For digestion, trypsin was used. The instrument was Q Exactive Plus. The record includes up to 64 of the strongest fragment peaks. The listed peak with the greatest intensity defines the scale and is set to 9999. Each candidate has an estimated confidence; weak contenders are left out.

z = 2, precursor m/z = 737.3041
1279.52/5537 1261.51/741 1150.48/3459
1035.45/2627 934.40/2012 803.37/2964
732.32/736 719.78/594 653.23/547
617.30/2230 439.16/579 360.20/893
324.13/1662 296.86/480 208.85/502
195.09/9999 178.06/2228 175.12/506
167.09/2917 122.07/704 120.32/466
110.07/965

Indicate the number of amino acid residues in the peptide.
Length: 13 residues.

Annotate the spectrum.
110.07 immonium H, 167.09 a2, 175.12 y1, 195.09 b2, 324.13 b3, 360.20 y3, 439.16 b4, 617.30 y5, 732.32 y6, 803.37 y7, 934.40 y8, 1035.45 y9, 1150.48 y10, 1261.51 y11-H2O, 1279.52 y11

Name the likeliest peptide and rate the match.
GHEDTMADQEANR - very strong